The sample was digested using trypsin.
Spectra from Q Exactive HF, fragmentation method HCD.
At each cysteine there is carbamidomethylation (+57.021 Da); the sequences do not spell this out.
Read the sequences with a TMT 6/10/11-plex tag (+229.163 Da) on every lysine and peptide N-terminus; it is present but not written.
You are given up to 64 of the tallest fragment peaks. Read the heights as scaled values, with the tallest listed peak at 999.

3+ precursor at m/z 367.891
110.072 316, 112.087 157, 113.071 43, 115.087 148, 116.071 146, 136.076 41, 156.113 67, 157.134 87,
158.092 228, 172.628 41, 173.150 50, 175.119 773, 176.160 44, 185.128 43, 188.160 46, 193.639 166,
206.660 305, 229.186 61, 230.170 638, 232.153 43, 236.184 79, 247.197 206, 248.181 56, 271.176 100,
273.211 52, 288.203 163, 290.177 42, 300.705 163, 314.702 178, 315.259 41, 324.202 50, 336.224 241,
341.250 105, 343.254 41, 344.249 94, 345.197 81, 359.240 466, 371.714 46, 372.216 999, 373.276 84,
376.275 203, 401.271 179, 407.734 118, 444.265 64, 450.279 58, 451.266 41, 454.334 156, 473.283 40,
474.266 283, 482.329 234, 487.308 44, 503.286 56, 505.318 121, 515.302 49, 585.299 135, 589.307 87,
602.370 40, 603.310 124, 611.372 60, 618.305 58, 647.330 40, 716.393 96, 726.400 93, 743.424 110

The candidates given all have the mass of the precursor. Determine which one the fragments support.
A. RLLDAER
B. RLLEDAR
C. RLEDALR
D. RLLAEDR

Choice C, RLEDALR.

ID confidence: 0.95
Ion assignments: 175.119 is y1; 288.203 is y2; 359.240 is y3; 474.266 is y4; 603.310 is y5; 716.393 is y6; 193.639 is b1++; 314.702 is b3++; 743.424 is b4; 372.216 is b4++; 407.734 is b5++; 158.092 is y1-NH3; 271.176 is y2-NH3; 585.299 is y5-H2O; 482.329 is b2-NH3; 611.372 is b3-NH3; 726.400 is b4-NH3; 157.134 is internal AL-CO; 185.128 is internal AL; 112.087 is imm R-NH3; 230.170 is intact tag